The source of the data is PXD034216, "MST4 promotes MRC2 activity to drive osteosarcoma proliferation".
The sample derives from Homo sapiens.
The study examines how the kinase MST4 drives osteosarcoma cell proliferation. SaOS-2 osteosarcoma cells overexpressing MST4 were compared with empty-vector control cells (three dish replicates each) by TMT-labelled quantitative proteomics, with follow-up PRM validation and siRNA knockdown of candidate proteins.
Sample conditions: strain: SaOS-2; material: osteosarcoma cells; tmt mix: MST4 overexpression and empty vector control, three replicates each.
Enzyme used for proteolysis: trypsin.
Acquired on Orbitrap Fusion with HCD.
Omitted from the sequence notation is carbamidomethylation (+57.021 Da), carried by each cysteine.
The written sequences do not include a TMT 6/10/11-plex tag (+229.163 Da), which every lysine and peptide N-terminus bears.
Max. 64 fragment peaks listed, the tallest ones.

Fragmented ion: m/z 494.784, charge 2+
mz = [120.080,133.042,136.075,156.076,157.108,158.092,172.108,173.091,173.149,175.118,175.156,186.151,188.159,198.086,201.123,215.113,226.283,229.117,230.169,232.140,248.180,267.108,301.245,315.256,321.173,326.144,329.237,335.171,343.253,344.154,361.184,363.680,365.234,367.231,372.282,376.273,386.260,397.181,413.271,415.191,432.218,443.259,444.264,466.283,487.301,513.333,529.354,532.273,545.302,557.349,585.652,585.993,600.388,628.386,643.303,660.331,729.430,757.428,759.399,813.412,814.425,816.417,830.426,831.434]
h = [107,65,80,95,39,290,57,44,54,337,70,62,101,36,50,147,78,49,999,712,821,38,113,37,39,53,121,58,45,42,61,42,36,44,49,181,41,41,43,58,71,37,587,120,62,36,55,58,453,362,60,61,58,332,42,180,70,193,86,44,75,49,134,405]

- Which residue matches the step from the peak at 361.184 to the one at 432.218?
  gap=71.034; residue=alanine (A); residue mass=71.037

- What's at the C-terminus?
  Arginine, R.

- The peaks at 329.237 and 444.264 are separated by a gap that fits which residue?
  For a gap of 115.027, the match is aspartate (D), with residue mass 115.027.

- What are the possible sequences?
  VDIAEGR (confident)

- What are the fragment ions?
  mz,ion
157.108,y1-18
158.092,y1-17
175.118,y1
201.123,internal DI-28
215.113,y2-17
229.117,internal DI
230.169,whole tag
232.140,y2
301.245,a1
329.237,b1
344.154,y3-17
361.184,y3
415.191,y4-17
432.218,y4
444.264,b2
529.354,a3
545.302,y5
557.349,b3
600.388,a4
628.386,b4
643.303,y6-17
660.331,y6
729.430,a5
757.428,b5

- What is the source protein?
  Eukaryotic translation initiation factor 4H (EIF4H, Q15056), residues 113 to 119.

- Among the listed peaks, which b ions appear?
  b1, b2, b3, b4 and b5.

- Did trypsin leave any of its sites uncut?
  The peptide contains none.